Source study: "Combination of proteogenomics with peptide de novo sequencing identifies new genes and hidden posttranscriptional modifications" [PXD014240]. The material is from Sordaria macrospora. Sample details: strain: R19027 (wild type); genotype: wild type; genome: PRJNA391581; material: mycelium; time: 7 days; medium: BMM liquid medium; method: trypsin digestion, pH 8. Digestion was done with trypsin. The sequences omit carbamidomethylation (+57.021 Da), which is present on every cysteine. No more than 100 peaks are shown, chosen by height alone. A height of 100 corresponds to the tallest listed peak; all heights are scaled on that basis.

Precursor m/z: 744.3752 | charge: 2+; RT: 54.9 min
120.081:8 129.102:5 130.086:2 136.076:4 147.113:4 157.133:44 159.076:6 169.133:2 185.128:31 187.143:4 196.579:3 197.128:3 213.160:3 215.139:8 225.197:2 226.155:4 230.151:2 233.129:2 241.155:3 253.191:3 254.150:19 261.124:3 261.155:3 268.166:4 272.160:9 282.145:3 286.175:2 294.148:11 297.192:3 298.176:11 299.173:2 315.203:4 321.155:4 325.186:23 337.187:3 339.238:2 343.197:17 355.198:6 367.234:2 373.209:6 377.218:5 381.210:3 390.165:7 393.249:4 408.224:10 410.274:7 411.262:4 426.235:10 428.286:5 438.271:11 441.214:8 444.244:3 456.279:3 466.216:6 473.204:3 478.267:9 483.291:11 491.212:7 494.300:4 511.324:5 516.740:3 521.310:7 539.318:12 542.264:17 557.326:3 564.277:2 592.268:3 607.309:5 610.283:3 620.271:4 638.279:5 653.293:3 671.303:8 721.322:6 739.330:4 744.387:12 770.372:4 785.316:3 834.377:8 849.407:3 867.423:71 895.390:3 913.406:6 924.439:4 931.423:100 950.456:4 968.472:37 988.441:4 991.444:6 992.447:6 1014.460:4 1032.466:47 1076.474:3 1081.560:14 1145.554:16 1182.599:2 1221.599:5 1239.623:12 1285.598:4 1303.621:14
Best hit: ALGTLTPYETFM[+15.9949]K - 99%
Elemental formula: C68H106N14O21S
Monoisotopic mass: 1486.7378 Da
Error: -1.3 ppm
Matched intensity: 77%
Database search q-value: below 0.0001
Taxon: Sordaria macrospora
Measured neutral mass: 1486.736 Da
Fragment ions:
m/z 147.113: y1
m/z 294.148: y2
m/z 441.214: y3
m/z 542.264: y4
m/z 671.303: y5
m/z 834.377: y6
m/z 931.423: y7
m/z 466.216: y7 2+
m/z 1032.466: y8
m/z 516.740: y8 2+
m/z 1145.554: y9
m/z 1303.621: y11
m/z 185.128: b2
m/z 343.197: b4
m/z 456.279: b5
m/z 557.326: b6
m/z 129.102: y1-H2O
m/z 130.086: y1-NH3
m/z 230.151: y2-CH4SO
m/z 377.218: y3-CH4SO
m/z 478.267: y4-CH4SO
m/z 607.309: y5-CH4SO
m/z 653.293: y5-H2O
m/z 770.372: y6-CH4SO
m/z 867.423: y7-CH4SO
m/z 913.406: y7-H2O
m/z 968.472: y8-CH4SO
m/z 1014.460: y8-H2O
m/z 1081.560: y9-CH4SO
m/z 564.277: y9-H2O 2+
m/z 1182.599: y10-CH4SO
m/z 1239.623: y11-CH4SO
m/z 1285.598: y11-H2O
m/z 325.186: b4-H2O
m/z 438.271: b5-H2O
m/z 539.318: b6-H2O
m/z 157.133: a2
m/z 315.203: a4
m/z 428.286: a5
m/z 159.076: int GT
m/z 187.143: int TL-CO
m/z 197.128: int TL-H2O
m/z 215.139: int TL
m/z 233.129: int PY-CO
m/z 254.150: int LGT-H2O
m/z 261.124: int PY
m/z 272.160: int LGT
m/z 373.209: int GTLT
m/z 390.165: int PYE
m/z 491.212: int TPYE
m/z 638.279: int PYETF
m/z 785.316: int PYETFM[+15.9949]
m/z 120.081: imm F
m/z 136.076: imm Y